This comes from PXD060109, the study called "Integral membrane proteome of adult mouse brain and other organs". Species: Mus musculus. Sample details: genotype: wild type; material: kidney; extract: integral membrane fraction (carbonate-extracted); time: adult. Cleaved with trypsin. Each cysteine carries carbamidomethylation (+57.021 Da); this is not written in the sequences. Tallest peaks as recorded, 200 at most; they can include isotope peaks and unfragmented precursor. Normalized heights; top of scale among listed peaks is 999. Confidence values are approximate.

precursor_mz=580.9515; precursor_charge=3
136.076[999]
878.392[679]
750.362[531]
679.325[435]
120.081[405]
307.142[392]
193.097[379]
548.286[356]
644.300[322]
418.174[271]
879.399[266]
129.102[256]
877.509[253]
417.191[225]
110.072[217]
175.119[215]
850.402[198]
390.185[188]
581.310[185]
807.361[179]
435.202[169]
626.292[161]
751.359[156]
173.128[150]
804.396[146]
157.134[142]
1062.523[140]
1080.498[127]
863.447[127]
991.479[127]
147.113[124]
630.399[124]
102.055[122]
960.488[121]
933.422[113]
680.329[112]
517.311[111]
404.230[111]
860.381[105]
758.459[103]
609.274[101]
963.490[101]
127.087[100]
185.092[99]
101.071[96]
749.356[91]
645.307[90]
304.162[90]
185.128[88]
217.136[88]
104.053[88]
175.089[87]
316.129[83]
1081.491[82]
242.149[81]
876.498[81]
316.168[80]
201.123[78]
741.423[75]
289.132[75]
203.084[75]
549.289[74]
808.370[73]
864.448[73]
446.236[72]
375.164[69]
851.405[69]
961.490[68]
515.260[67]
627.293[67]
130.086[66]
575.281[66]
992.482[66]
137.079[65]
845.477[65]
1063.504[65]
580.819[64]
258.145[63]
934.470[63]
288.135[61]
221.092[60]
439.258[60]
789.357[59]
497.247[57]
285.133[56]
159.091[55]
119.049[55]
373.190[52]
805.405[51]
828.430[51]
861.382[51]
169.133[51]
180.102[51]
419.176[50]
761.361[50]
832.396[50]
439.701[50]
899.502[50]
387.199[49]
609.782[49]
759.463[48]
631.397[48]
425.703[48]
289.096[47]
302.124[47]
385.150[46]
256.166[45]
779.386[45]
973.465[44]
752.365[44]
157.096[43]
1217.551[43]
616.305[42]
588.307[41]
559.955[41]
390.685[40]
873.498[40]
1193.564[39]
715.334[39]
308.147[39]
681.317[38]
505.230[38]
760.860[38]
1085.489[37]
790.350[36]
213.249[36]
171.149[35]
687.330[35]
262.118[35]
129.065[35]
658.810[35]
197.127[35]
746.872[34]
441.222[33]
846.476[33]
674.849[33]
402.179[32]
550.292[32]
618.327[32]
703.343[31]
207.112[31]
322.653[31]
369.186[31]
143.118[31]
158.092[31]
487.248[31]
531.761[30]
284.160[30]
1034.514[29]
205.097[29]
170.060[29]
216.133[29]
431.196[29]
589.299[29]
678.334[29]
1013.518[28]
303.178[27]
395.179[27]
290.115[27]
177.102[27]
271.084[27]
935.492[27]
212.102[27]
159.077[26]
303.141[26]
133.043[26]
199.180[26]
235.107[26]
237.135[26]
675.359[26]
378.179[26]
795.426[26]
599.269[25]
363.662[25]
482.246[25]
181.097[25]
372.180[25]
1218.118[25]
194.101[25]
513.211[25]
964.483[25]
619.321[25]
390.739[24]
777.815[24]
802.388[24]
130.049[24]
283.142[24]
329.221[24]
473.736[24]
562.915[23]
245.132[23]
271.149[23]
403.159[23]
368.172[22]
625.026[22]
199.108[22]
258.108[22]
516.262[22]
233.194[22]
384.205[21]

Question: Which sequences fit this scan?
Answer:
  ETRQEYALAMIQCK, high

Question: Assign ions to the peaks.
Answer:
147.113 → y1
307.142 → y2
435.202 → y3
548.286 → y4
679.325 → y5
750.362 → y6
863.447 → y7
387.199 → b3
515.260 → b4
644.300 → b5
322.653 → b5++
807.361 → b6
878.392 → b7
439.701 → b7++
991.479 → b8
1062.523 → b9
531.761 → b9++
1193.564 → b10
129.102 → y1-H2O
130.086 → y1-NH3
289.132 → y2-H2O
290.115 → y2-NH3
417.191 → y3-H2O
418.174 → y3-NH3
746.872 → y12-H2O++
369.186 → b3-H2O
497.247 → b4-H2O
626.292 → b5-H2O
789.357 → b6-H2O
395.179 → b6-H2O++
860.381 → b7-H2O
431.196 → b7-NH3++
973.465 → b8-H2O
487.248 → b8-H2O++
102.055 → a1
616.305 → a5
850.402 → a7
963.490 → a8
575.281 → precursor-NH3+++
157.134 → internal AL-CO
175.089 → internal AM-CO
185.128 → internal AL
203.084 → internal AM
207.112 → internal YA-CO
217.136 → internal MI-CO
235.107 → internal YA
242.149 → internal IQ
245.132 → internal MI
256.166 → internal ALA
258.108 → internal QE
289.096 → internal QC
316.168 → internal LAM
373.190 → internal MIQ
402.179 → internal IQC
101.071 → Q immonium
104.053 → M immonium
133.043 → C(cam) immonium
136.076 → Y immonium
137.079 → Y immonium isotope
308.147 → y2 isotope
419.176 → y3-NH3 isotope
516.262 → b4 isotope
549.289 → y4 isotope
550.292 → y4 2nd isotope
627.293 → b5-H2O isotope
645.307 → b5 isotope
680.329 → y5 isotope
751.359 → y6 isotope
752.365 → y6 2nd isotope
808.370 → b6 isotope
851.405 → a7 isotope
861.382 → b7-H2O isotope
864.448 → y7 isotope
879.399 → b7 isotope
992.482 → b8 isotope

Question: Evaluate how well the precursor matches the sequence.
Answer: Calculated m/z: 580.9518; error: -0.5 ppm.

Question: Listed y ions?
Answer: y1, y2, y3, y4, y5, y6 and y7.

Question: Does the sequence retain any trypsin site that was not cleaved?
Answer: The missed-cleavage count is 1, with no cut after R3.

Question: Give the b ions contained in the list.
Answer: b3, b4, b5, b6, b7, b8, b9 and b10.